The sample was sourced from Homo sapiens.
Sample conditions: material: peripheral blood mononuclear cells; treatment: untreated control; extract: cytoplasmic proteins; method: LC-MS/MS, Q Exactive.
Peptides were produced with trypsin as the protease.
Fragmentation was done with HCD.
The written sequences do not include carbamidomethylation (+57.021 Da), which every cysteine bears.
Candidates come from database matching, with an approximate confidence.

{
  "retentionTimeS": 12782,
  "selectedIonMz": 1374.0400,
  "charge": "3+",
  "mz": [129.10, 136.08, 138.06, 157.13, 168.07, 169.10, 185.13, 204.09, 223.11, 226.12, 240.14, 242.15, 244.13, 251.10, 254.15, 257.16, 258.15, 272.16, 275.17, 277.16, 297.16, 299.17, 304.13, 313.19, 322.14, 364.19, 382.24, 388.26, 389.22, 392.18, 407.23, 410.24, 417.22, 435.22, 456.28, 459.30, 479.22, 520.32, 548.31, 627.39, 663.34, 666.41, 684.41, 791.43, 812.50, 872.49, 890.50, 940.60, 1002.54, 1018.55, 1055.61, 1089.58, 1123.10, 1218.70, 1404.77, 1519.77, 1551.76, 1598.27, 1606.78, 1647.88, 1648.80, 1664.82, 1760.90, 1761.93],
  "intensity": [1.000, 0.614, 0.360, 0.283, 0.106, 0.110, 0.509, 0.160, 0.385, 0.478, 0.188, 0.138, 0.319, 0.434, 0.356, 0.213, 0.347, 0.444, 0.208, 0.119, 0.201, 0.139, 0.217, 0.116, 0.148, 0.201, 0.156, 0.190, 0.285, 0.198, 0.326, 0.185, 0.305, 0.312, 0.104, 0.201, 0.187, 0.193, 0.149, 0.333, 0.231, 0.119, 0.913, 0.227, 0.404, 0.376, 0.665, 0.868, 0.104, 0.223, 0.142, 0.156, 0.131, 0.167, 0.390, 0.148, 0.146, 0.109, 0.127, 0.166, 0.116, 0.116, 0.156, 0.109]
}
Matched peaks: {"275.17": "y2", "388.26": "y3", "459.30": "y4", "627.39": "y6", "684.41": "y7", "812.50": "y8", "940.60": "y9", "1055.61": "y10", "1218.70": "y11", "1404.77": "y12", "1519.77": "y13", "1647.88": "y14", "1123.10": "y19²⁺", "185.13": "b2", "272.16": "b3", "435.22": "b4", "548.31": "b5", "663.34": "b6", "791.43": "b7", "890.50": "b8", "1018.55": "b9", "1089.58": "b10", "129.10": "y1-H2O", "257.16": "y2-H2O", "258.15": "y2-NH3", "1606.78": "y28-NH3²⁺", "254.15": "b3-H2O", "417.22": "b4-H2O", "872.49": "b8-H2O", "157.13": "a2", "407.23": "a4", "169.10": "internal PA", "223.11": "internal SY-CO", "226.12": "internal GPA", "240.14": "internal PAA", "242.15": "internal IQ", "244.13": "internal DK", "251.10": "internal SY", "277.16": "internal YL", "297.16": "internal GPAA", "299.17": "internal VQA", "304.13": "internal ASY-H2O", "313.19": "internal QAL", "322.14": "internal ASY", "364.19": "internal SYL", "392.18": "internal YLD", "456.28": "internal LDKV", "479.22": "internal SYLD", "136.08": "imm(Y)"}
Potential peptides:
1. LASYLDKVQALEEANNDLENKIQDWYDKKGPAAIQK with an M+1 precursor: tentative, 60%
2. LASYLDKVQALEEANN(+0.98)DLENKIQDWYDKKGPAAIQK: speculative, 10%
3. LASYLDKVQALEEAN(+0.98)NDLENKIQDWYDKKGPAAIQK: speculative, 5%
4. LASYLDKVQALEEANNDLEN(+0.98)KIQDWYDKKGPAAIQK: speculative, 5%
Protein match: Keratin, type I cytoskeletal 9 (KRT9, P35527) | Location: 164-199 | Protein's organism: Homo sapiens | Precursor neutral mass: 4119.098 Da (M+1 peak)